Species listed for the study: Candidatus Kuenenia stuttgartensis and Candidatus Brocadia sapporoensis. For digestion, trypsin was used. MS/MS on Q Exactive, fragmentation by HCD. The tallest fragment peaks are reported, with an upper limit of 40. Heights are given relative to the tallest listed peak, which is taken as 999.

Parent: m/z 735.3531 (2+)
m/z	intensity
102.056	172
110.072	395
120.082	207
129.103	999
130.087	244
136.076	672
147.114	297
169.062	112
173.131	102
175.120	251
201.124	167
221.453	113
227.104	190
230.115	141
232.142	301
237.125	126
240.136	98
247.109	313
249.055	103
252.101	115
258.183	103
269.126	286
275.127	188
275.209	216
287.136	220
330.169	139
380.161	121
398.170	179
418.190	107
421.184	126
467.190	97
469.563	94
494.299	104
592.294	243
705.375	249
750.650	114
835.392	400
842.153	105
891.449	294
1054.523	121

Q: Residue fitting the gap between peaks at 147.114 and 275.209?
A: A gap of 128.095 fits lysine (K), residue mass 128.095.

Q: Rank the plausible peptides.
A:
  EGTQYWLSDDKK - secure, 99%

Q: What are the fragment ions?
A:
102.056 → a1
129.103 → y1-18
130.087 → y1-17
136.076 → Y immonium
147.114 → y1
169.062 → b2-18
258.183 → y2-17
269.126 → int(GTQ-18)
275.209 → y2
287.136 → int(GTQ)
398.170 → b4-18
592.294 → y5
705.375 → y6
891.449 → y7
1054.523 → y8

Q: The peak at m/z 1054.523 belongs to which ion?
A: m/z 1054.523 is assigned as y8, that is, the last 8 residues (YWLSDDKK), charge 1+.

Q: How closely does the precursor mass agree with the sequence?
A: The error is +5.6 ppm, given a calculated m/z of 735.3490.

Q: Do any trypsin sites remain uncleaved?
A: Number missed: 1, directly after K11.